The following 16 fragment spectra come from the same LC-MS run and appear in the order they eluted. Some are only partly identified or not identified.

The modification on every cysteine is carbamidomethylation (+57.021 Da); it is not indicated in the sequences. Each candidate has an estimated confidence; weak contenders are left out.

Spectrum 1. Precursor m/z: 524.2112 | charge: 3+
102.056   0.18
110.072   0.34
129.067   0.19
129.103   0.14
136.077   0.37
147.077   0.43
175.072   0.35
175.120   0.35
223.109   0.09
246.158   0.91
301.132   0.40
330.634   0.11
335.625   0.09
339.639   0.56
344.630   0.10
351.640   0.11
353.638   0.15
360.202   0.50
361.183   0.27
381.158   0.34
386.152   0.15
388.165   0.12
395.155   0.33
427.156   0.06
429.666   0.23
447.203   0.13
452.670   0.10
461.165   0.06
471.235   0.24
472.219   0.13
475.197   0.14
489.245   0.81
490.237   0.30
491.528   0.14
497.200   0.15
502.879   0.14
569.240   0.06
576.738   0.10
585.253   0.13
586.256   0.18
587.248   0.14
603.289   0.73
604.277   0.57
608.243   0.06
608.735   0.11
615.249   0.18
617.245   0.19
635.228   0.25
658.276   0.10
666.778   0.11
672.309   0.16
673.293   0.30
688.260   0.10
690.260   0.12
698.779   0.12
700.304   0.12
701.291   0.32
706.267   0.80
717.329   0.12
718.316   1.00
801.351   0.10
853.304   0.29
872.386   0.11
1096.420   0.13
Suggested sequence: SSYHCAM(ox)NN(deam)ENAR
Posterior probability: 50%
Could also be: SSYHCAM(ox)N(deam)NENAR (25%); SSYHCAM(ox)NNEN(deam)AR (20%)
Peak labels under the best match:
y1	175.120
y2	246.158
y3	360.202
y4	489.245
y5	604.277
y6	718.316
y9	1096.420
y10²⁺	617.245
y11²⁺	698.779
b2	175.072
b4	475.197
b5	635.228
b6	706.267
b6²⁺	353.638
b7	853.304
b7²⁺	427.156
y4-H2O	471.235
y4-NH3	472.219
y5-NH3	587.248
y6-H2O	700.304
y6-NH3	701.291
y7-CH4SO	801.351
y8-CH4SO	872.386
y10-CH4SO²⁺	585.253
y10-H2O²⁺	608.243
y10-NH3²⁺	608.735
y11-CH4SO²⁺	666.778
b6-H2O	688.260
b6-H2O²⁺	344.630
a2	147.077
a4	447.203
p-CH4SO³⁺	502.879
int YH	301.132
int SYH	388.165
int YHC	461.165
immonium E	102.056
immonium H	110.072
immonium Y	136.077

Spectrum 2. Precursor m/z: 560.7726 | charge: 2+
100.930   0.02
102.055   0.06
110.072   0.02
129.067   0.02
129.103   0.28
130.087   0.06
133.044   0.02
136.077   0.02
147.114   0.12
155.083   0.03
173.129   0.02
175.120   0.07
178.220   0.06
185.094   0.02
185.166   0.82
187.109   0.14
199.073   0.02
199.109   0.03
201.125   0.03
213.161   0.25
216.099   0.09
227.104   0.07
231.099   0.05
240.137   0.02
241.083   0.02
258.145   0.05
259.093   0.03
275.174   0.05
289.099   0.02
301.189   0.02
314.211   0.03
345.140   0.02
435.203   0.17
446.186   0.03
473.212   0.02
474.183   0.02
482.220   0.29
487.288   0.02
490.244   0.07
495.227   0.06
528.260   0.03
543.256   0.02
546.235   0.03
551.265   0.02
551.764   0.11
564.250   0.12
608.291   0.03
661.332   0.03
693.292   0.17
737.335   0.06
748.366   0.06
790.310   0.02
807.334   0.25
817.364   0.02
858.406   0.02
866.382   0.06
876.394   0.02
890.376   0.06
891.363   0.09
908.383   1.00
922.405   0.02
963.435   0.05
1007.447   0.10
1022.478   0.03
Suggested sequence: LVTNEECQK
Posterior probability: 99%
Could also be: none close
Peak labels:
y1	147.114
y2	275.174
y3	435.203
y4	564.250
y5	693.292
y6	807.334
y7	908.383
y8	1007.447
b2	213.161
b3	314.211
y1-H2O	129.103
y1-NH3	130.087
y2-NH3	258.145
y4-H2O	546.235
y6-NH3	790.310
y7-H2O	890.376
y7-NH3	891.363
y7-NH3²⁺	446.186
y8-H2O²⁺	495.227
a2	185.166
p-H2O²⁺	551.764
int VT-CO	173.129
int VT	201.125
int TN	216.099
int EE-CO	231.099
int EE-H2O	241.083
int EE	259.093
int CQ	289.099
int TNE	345.140
int TNEE	474.183
immonium E	102.055
immonium C(cam)	133.044

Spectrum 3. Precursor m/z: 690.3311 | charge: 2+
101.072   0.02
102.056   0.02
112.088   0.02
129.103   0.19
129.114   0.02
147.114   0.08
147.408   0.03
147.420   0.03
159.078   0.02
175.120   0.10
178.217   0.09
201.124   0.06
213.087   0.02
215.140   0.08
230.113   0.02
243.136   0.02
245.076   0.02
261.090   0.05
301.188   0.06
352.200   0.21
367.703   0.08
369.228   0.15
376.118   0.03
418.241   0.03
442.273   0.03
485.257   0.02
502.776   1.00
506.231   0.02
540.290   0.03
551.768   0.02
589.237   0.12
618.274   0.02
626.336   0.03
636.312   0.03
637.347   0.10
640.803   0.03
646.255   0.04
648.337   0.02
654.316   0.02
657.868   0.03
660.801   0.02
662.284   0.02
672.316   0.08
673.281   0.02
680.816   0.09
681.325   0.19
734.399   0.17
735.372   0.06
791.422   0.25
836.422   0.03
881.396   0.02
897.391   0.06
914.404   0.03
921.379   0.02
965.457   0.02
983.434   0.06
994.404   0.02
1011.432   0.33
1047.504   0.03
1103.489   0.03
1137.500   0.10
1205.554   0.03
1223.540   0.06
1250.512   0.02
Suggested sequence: YD(-h2o)DGRGPPGNPPR
Posterior probability: 80%
Could also be: YDD(-h2o)GRGPPGNPPR (5%)
Peak labels under the best match:
y1	175.120
y3	369.228
y5	540.290
y6	637.347
y7	734.399
y7²⁺	367.703
y8	791.422
y10²⁺	502.776
b2	261.090
b3	376.118
b5	589.237
b6	646.255
b9	897.391
b10	1011.432
b12	1205.554
y3-NH3	352.200
y11-NH3²⁺	551.768
b10-NH3	994.404
a6	618.274
a10	983.434
p-H2O²⁺	681.325
immonium R-NH3	112.088
immonium R	129.114

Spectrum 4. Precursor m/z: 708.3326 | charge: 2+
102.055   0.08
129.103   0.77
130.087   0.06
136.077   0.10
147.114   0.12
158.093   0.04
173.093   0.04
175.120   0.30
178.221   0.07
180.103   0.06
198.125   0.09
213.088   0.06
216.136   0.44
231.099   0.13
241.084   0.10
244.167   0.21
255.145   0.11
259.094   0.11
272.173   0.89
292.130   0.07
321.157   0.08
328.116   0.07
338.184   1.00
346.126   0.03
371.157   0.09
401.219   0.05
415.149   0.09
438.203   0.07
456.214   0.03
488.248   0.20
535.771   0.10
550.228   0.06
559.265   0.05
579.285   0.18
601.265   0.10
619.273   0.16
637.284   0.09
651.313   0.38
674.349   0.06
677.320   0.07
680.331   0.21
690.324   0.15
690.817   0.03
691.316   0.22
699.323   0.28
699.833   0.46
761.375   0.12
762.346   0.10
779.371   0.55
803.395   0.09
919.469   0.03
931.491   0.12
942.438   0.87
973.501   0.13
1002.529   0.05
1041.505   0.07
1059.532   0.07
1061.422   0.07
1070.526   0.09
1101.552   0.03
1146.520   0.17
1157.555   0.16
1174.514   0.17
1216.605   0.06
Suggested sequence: EESKYQYSEPR
Posterior probability: 99%
Could also be: none close
Peak labels:
y1	175.120
y2	272.173
y3	401.219
y4	488.248
y5	651.313
y6	779.371
y7	942.438
y8	1070.526
y8²⁺	535.771
y9	1157.555
y9²⁺	579.285
b2	259.094
b3	346.126
b5	637.284
y1-NH3	158.093
y2-NH3	255.145
y6-NH3	762.346
b2-H2O	241.084
b3-H2O	328.116
b4-H2O	456.214
b5-H2O	619.273
a1	102.055
a2	231.099
p-H2O²⁺	699.323
int SK-H2O	198.125
int SK	216.136
int YQ	292.130
immonium Y	136.077
p-H2O²⁺+i	699.833

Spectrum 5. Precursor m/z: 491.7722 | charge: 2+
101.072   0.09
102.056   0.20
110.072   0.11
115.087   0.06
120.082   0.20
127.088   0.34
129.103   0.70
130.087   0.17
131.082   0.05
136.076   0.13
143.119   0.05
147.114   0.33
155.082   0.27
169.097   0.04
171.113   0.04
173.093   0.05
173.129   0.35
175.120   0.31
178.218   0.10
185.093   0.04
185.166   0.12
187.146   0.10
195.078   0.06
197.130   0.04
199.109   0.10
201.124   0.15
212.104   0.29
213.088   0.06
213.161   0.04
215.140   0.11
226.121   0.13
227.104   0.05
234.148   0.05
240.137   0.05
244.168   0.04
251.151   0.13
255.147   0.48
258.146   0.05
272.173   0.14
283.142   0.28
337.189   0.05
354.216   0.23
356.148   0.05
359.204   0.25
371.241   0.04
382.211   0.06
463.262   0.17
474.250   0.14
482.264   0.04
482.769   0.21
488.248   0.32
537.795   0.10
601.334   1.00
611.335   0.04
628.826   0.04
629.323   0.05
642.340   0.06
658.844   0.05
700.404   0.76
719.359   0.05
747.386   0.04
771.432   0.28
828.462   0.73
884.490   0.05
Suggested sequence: GPGAVLESPR
Posterior probability: 99%
Could also be: none close
Peak labels:
y1	175.120
y2	272.173
y3	359.204
y4	488.248
y5	601.334
y6	700.404
y8	828.462
y9²⁺	463.262
b2	155.082
b3	212.104
b4	283.142
b5	382.211
y2-NH3	255.147
a2	127.088
a5	354.216
p-H2O²⁺	482.769
int AV-CO	143.119
int AV	171.113
int SP	185.093
int VL-CO	185.166
int VL	213.161
int PGA	226.121
immonium E	102.056

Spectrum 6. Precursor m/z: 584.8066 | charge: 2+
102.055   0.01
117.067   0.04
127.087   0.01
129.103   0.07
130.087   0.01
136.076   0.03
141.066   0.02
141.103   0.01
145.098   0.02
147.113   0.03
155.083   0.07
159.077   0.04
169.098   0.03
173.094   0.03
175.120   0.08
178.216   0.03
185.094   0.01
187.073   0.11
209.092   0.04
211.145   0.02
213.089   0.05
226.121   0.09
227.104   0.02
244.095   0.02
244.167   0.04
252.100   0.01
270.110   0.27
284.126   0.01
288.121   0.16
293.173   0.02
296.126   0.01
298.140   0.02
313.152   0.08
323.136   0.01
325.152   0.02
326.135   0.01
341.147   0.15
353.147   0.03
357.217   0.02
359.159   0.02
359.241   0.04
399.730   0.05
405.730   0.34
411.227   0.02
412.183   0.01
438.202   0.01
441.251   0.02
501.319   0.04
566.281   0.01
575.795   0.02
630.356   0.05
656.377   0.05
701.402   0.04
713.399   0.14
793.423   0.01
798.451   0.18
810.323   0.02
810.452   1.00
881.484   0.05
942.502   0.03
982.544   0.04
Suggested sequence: EPGSPAEAAALR
Posterior probability: 99%
Could also be: none close
Peak labels:
y1	175.120
y3	359.241
y5	501.319
y6	630.356
y7	701.402
y8	798.451
y8²⁺	399.730
y10	942.502
b2	227.104
b3	284.126
b2-H2O	209.092
b4-H2O	353.147
a1	102.055
p-H2O²⁺	575.795

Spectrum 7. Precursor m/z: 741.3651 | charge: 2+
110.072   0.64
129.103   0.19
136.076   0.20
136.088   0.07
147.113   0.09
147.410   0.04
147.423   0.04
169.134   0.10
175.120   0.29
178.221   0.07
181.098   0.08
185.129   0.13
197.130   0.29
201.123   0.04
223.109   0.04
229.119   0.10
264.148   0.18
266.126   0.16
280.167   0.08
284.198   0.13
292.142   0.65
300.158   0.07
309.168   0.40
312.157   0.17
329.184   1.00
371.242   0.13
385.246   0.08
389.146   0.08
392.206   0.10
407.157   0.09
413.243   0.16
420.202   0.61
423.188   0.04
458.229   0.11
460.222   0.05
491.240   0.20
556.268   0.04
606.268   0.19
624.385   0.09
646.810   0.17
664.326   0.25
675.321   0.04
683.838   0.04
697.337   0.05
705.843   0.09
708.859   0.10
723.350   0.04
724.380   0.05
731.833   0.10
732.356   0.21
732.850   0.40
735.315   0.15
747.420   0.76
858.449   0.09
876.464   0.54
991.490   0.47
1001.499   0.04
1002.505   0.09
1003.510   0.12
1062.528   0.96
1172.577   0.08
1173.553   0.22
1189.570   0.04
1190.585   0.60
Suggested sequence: (+26)-AGHQADEPSFQIR
Posterior probability: 75%
Could also be: none close
Peak labels:
y1	175.120
y6	747.420
y7	876.464
y8	991.490
y9	1062.528
y10	1190.585
y11²⁺	664.326
b3	292.142
b4	420.202
b5	491.240
b6	606.268
b7	735.315
y7-H2O	858.449
y10-H2O	1172.577
y10-NH3	1173.553
y12-H2O²⁺	683.838
a3	264.148
a4	392.206
p-H2O²⁺	732.356
p-NH3²⁺	732.850
int HQ	266.126
int PSFQ	460.222
immonium H	110.072

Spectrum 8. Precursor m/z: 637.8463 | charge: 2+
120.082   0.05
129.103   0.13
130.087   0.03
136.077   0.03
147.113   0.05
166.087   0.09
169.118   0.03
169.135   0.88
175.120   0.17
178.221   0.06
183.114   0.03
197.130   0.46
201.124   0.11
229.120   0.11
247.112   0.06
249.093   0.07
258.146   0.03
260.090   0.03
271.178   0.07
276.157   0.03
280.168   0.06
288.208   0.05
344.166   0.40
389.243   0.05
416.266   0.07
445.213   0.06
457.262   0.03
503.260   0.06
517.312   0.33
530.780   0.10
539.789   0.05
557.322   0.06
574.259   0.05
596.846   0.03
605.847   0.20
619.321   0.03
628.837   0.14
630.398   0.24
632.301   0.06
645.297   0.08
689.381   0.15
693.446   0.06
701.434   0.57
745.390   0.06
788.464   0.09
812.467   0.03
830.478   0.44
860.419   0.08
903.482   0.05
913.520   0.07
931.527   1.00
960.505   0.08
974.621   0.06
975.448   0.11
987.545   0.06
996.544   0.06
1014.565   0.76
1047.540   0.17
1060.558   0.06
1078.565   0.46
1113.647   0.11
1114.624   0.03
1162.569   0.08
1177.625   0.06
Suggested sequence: PVM(ox)TEAITQIR
Posterior probability: 99%
Could also be: none close
Peak labels:
y1	175.120
y2	288.208
y3	416.266
y4	517.312
y5	630.398
y6	701.434
y7	830.478
y8	931.527
y9	1078.565
y9²⁺	539.789
y10	1177.625
b2	197.130
b3	344.166
b4	445.213
b5	574.259
b6	645.297
y2-NH3	271.178
y7-H2O	812.467
y8-H2O	913.520
y8-H2O²⁺	457.262
y9-CH4SO	1014.565
y9-H2O	1060.558
y9-H2O²⁺	530.780
y10-CH4SO	1113.647
b3-CH4SO	280.168
a2	169.135
p-CH4SO²⁺	605.847
p-H2O²⁺	628.837
int VM(ox)	247.112
int M(ox)T	249.093

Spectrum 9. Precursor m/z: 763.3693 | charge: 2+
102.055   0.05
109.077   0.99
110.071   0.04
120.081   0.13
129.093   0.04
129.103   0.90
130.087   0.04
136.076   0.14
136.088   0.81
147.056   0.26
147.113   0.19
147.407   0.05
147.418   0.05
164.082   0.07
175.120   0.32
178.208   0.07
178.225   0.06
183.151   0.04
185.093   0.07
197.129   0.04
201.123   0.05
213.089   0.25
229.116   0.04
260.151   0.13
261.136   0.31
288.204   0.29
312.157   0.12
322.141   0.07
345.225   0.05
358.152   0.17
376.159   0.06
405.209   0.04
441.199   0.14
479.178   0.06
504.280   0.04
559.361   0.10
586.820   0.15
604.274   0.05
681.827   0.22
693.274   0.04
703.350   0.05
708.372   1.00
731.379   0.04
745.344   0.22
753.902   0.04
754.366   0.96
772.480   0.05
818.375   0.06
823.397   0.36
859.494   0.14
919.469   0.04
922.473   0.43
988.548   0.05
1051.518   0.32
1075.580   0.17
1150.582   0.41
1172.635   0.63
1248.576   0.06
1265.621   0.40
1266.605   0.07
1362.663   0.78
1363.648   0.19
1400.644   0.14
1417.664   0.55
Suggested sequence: (+26)-HPDVEVDGFSELR
Posterior probability: 65%
Could also be: none close
Peak labels:
y1	175.120
y2	288.204
y4	504.280
y6	708.372
y7	823.397
y8	922.473
y9	1051.518
y10	1150.582
y11	1265.621
y12	1362.663
y12²⁺	681.827
b1	164.082
b2	261.136
b3	376.159
b5	604.274
b6	703.350
b7	818.375
y11-NH3	1248.576
b3-H2O	358.152
a1	136.088
p-H2O²⁺	754.366
int PD-CO	185.093
int VE-CO	201.123
int PD	213.089
int VE	229.116
int PDV	312.157
int PDVE	441.199
immonium E	102.055
immonium H	110.071
immonium F	120.081
y11+i	1266.605
y12+i	1363.648

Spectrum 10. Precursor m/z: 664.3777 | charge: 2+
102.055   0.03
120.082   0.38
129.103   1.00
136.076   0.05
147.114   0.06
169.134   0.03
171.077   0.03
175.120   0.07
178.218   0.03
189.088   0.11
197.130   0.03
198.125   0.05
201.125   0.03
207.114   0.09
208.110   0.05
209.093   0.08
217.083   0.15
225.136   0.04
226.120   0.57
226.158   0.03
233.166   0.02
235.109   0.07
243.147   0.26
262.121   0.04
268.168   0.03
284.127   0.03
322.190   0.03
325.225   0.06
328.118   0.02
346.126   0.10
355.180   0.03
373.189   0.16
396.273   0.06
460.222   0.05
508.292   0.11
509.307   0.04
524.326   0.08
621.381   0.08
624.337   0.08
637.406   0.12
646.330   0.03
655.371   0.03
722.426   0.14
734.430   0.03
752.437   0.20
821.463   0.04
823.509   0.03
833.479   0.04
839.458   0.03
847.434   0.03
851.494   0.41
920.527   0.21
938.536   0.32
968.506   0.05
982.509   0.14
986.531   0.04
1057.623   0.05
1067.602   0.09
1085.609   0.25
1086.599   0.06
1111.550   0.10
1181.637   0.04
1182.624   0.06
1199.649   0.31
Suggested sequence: none found

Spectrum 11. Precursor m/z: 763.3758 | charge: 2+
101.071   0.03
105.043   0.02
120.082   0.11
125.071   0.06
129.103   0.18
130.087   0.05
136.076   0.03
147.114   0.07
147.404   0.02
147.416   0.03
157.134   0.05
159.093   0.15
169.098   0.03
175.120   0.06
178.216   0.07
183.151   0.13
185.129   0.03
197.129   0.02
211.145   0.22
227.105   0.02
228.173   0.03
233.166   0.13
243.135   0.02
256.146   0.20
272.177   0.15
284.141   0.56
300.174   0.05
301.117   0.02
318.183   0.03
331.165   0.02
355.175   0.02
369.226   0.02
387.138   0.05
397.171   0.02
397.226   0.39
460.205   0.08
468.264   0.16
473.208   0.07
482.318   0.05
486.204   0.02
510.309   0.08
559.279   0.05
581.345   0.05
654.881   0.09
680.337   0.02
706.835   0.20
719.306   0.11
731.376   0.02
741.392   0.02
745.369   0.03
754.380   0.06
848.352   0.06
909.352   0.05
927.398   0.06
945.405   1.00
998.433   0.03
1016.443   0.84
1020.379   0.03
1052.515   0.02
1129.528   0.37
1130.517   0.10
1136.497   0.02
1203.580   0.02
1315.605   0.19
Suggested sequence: IPWIAPECVED(-h2o)SK
Posterior probability: 50%
Could also be: IPWIAPECVEDS(-h2o)K (30%); IPWIAPECVE(-h2o)DSK (10%)
Peak labels under the best match:
y1	147.114
y3	331.165
y4	460.205
y5	559.279
y6	719.306
y7	848.352
y8	945.405
y8²⁺	473.208
y9	1016.443
y10	1129.528
y11	1315.605
y12²⁺	706.835
b2	211.145
b3	397.226
b4	510.309
b5	581.345
y1-H2O	129.103
y1-NH3	130.087
y8-H2O	927.398
y9-H2O	998.433
a2	183.151
a4	482.318
int IA-CO	157.134
int AP	169.098
int IA	185.129
int PE	227.105
int PW-CO	256.146
int WI-CO	272.177
int PW	284.141
int WI	300.174
int PEC	387.138
int PWIA	468.264
int PECV	486.204
immonium W	159.093
y10+i	1130.517

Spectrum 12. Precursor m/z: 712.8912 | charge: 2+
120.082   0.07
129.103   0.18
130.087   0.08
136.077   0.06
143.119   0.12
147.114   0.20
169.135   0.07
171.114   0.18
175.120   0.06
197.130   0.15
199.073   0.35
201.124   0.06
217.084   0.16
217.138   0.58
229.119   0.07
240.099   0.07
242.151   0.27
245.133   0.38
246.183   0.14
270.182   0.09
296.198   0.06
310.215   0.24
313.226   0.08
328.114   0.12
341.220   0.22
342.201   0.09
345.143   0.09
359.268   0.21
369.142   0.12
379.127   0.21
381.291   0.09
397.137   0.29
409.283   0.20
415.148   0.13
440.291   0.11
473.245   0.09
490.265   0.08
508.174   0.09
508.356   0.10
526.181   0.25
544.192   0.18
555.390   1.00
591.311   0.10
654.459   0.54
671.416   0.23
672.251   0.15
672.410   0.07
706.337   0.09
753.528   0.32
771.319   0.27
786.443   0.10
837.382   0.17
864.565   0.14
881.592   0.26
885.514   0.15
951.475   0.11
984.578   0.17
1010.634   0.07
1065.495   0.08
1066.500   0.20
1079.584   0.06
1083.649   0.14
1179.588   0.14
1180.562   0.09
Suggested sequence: EDTS(-h2o)EQVVPVLVK
Posterior probability: 30%
Could also be: ED(-h2o)TSEQVVPVLVK (30%); EDT(-h2o)SEQVVPVLVK (15%); E(-h2o)DTSEQVVPVLVK (15%)
Peak labels under the best match:
y1	147.114
y2	246.183
y3	359.268
y5	555.390
y6	654.459
y7	753.528
y8	881.592
y9	1010.634
b4	415.148
b5	544.192
b6	672.251
b7	771.319
b11	1179.588
y1-H2O	129.103
y1-NH3	130.087
y8-NH3	864.565
b3-H2O	328.114
b4-H2O	397.137
b5-H2O	526.181
a2	217.084
int VP-CO	169.135
int VP	197.130
int S(-h2o)E	199.073
int VVP	296.198
int PVL	310.215
int VPVL	409.283

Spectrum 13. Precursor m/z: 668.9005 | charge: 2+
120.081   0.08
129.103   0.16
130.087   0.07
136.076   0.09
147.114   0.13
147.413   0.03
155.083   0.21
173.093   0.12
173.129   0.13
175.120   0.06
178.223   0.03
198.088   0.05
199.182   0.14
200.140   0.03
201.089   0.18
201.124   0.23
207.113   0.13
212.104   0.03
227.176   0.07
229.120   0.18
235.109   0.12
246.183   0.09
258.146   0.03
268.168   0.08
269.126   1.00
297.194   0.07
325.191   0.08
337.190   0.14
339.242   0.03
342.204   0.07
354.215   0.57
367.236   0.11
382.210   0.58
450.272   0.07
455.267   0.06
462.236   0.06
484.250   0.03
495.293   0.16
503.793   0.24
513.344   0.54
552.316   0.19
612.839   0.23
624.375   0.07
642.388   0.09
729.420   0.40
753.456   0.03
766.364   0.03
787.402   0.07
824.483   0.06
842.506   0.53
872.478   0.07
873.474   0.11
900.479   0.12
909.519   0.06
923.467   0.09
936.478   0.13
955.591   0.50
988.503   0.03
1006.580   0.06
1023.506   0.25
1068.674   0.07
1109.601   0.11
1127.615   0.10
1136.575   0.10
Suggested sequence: (+26)-AGNILLSEPGLVK
Posterior probability: 90%
Could also be: none close
Peak labels:
y1	147.114
y2	246.183
y5	513.344
y6	642.388
y7	729.420
y8	842.506
y9	955.591
y10	1068.674
b2	155.083
b3	269.126
b4	382.210
b5	495.293
y1-H2O	129.103
y1-NH3	130.087
y6-H2O	624.375
a4	354.215
int LS-CO	173.129
int IL-CO	199.182
int LS	201.124
int IL	227.176
int PGL	268.168
int PGLV	367.236

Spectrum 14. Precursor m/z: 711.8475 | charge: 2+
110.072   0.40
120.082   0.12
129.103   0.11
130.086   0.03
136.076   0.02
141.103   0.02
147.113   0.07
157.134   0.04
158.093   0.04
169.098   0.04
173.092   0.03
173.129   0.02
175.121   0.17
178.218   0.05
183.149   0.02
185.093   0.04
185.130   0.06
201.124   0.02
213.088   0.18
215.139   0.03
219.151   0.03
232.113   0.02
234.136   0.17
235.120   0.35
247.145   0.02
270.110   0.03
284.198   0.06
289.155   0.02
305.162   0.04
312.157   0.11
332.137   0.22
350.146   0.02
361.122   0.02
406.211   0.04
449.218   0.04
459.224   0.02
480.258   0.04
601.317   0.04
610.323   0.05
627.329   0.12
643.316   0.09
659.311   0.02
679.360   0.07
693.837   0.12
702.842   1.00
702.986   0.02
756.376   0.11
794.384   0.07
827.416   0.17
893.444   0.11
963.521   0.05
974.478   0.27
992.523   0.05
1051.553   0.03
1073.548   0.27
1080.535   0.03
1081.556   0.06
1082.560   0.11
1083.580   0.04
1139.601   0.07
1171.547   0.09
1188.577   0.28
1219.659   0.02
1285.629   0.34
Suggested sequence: HPDVFAEFFSAR
Posterior probability: 99%
Could also be: none close
Peak labels:
y1	175.121
y4	480.258
y5	627.329
y6	756.376
y7	827.416
y8	974.478
y9	1073.548
y10	1188.577
y11	1285.629
y11²⁺	643.316
b2	235.120
b3	350.146
b4	449.218
y1-NH3	158.093
y10-NH3	1171.547
b3-H2O	332.137
p-H2O²⁺	702.842
int PD-CO	185.093
int PD	213.088
int VF-CO	219.151
int VF	247.145
int PDV	312.157
int PDVF	459.224
int PDVFAE	659.311
immonium H	110.072
immonium F	120.082

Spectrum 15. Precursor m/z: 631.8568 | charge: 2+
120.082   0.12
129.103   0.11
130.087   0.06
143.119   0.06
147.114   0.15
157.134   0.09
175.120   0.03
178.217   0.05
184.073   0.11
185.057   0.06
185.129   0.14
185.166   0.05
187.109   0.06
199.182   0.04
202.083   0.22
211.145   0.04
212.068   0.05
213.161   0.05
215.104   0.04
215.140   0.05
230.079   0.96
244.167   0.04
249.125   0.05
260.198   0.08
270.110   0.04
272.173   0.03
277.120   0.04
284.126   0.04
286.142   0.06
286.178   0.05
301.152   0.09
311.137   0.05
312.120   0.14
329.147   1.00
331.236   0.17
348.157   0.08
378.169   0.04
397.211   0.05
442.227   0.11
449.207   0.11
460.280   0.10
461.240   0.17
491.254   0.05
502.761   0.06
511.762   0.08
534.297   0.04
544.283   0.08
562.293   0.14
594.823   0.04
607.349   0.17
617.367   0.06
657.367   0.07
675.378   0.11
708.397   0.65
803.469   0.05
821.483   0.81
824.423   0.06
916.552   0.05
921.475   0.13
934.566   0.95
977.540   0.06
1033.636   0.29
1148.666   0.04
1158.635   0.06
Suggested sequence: NDVLLTFEALK
Posterior probability: 99%
Could also be: none close
Peak labels:
y1	147.114
y2	260.198
y3	331.236
y4	460.280
y5	607.349
y6	708.397
y7	821.483
y8	934.566
y9	1033.636
y10	1148.666
b2	230.079
b3	329.147
y1-H2O	129.103
y1-NH3	130.087
y7-H2O	803.469
y8-H2O	916.552
b2-H2O	212.068
b3-H2O	311.137
b3-NH3	312.120
a2	202.083
a3	301.152
int AL-CO	157.134
int AL	185.129
int VL-CO	185.166
int DV-CO	187.109
int VL	213.161
int DV	215.104
int LT	215.140
int TF	249.125
int FE	277.120
int FEA	348.157
int TFE	378.169
int TFEA	449.207
int FEAL	461.240
int LTFE	491.254
immonium F	120.082

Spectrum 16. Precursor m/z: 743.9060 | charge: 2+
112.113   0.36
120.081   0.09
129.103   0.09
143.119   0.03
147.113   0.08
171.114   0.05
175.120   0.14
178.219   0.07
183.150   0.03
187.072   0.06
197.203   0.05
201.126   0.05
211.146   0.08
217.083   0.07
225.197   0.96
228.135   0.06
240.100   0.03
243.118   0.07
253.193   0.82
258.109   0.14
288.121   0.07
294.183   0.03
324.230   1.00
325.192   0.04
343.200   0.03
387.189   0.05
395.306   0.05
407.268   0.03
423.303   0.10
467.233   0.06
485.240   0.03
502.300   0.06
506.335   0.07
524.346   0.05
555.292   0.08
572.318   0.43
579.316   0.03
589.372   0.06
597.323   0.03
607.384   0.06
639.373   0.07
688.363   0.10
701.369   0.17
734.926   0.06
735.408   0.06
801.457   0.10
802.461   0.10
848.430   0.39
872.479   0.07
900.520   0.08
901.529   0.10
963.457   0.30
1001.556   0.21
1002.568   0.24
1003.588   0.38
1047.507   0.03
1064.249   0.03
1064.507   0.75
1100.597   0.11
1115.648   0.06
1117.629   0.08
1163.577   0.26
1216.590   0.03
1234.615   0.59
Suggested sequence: (+26)-ILAVTDFEPTQAR
Posterior probability: 80%
Could also be: none close
Peak labels:
y1	175.120
y5	572.318
y6	701.369
y7	848.430
y8	963.457
y9	1064.507
y10	1163.577
y11	1234.615
b2	253.193
b3	324.230
b4	423.303
b5	524.346
b6	639.373
y5-NH3	555.292
b5-H2O	506.335
a1	112.113
a2	225.197
a4	395.306
int AV-CO	143.119
int AV	171.114
int VT	201.126
int TD	217.083
int AVTD	387.189
immonium F	120.081

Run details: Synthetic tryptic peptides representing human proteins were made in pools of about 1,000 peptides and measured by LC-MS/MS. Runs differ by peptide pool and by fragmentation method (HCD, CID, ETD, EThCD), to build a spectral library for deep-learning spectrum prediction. The sample: run type: standard; material: synthetic tryptic peptide pool. MS instrument: Orbitrap Fusion ETD | fragmentation: HCD. These are synthetic peptides, not a digest.